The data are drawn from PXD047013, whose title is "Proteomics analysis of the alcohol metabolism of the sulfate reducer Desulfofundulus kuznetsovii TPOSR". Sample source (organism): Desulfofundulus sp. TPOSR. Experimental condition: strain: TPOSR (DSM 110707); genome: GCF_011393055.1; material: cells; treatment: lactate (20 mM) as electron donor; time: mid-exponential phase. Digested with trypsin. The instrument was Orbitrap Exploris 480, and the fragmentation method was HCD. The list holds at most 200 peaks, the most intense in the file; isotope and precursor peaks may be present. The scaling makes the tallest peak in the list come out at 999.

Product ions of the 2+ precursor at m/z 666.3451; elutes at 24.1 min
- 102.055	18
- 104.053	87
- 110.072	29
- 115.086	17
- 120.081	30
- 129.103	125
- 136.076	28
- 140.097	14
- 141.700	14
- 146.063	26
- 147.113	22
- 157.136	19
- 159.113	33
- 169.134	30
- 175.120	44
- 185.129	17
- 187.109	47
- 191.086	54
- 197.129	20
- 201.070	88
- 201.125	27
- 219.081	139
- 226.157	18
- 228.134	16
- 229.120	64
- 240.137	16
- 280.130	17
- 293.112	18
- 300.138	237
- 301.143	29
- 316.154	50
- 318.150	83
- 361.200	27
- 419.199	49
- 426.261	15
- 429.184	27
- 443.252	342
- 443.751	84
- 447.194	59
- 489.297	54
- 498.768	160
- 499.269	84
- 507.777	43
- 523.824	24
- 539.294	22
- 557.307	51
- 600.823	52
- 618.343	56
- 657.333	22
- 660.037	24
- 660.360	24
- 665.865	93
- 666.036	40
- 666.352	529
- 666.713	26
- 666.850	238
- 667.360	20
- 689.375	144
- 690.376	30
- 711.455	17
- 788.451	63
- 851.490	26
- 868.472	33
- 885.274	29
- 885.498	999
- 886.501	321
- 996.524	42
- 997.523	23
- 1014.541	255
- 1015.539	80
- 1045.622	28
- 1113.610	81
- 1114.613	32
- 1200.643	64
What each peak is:
175.12 → y1+
361.20 → y2+
489.30 → y3+
618.34 → y4+
689.38 → y5+
788.45 → y6+
885.50 → y7+
443.25 → y7++
1014.54 → y8+
507.78 → y8++
1113.61 → y9+
557.31 → y9++
1200.64 → y10+
600.82 → y10++
219.08 → b2+
318.15 → b3+
447.19 → b4+
868.47 → y7-NH3+
996.52 → y8-H2O+
498.77 → y8-H2O++
201.07 → b2-H2O+
300.14 → b3-H2O+
429.18 → b4-H2O+
191.09 → a2+
419.20 → a4+
657.33 → precursor-H2O++
159.11 → internal SV-CO
169.13 → internal PV-CO
187.11 → internal SV
197.13 → internal PV
201.13 → internal VE-CO
229.12 → internal VE
316.15 → internal SVE
102.06 → E immonium
104.05 → M immonium
301.14 → b3-H2O+ isotope
443.75 → y7++ isotope
499.27 → y8-H2O++ isotope
690.38 → y5+ isotope
886.50 → y7+ isotope
997.52 → y8-H2O+ isotope
1015.54 → y8+ isotope
1114.61 → y9+ isotope
Peptide candidates: {"MSVEPVAEKWR": "very strong"}
Modified residues: none; Molecular formula: C59H94N16O17S; Error: +4.0 ppm; Share of listed intensity explained: 73%; Cleavages seen: 10 of 10; From protein: Transketolase (SAMN02745219_00565, A0A1M6C1U9); Position in protein: 191-201; Neutral mass: 1330.676 Da; Cleavage: one end was not made by the enzyme; Residues whose order the peaks leave open: none